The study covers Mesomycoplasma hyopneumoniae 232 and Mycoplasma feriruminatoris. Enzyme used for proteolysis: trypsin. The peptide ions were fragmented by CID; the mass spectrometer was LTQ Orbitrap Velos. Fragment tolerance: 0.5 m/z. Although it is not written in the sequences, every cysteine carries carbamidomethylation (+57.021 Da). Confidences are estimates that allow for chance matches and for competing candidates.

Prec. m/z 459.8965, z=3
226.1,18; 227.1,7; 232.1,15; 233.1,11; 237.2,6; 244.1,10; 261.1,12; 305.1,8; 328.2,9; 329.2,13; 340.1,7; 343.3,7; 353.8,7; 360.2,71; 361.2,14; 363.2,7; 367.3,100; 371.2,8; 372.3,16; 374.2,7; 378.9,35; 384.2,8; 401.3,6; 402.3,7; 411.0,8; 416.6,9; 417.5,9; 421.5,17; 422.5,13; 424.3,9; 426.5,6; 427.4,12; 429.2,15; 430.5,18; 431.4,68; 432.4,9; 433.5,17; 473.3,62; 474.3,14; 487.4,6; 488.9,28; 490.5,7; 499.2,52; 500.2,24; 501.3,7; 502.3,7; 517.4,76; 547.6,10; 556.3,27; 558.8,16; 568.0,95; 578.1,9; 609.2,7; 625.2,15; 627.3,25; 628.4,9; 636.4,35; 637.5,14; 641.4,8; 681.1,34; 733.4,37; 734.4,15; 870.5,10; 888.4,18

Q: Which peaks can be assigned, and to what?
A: y2 232.1, y3 360.2, y4 473.3, y4(2+) 237.2, y5 636.4, y6 733.4, y6(2+) 367.3, y7(2+) 431.4, y8(2+) 488.9, y9(2+) 517.4, y10(2+) 568.0, y10(3+) 378.9, y11(2+) 625.2, y11(3+) 417.5, b2 244.1, b4 402.3, y3-NH3 343.3, b2-H2O 226.1, b4-H2O 384.2, b5-H2O 499.2, b6-H2O 627.3, a4 374.2, y3 isotope 361.2, y4 isotope 474.3, b6-H2O isotope 628.4, y5 isotope 637.5, y6 isotope 734.4

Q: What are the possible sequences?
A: QDTGDKPYLQGR
Estimated confidence: 0.99

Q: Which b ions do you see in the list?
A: b2 and b4.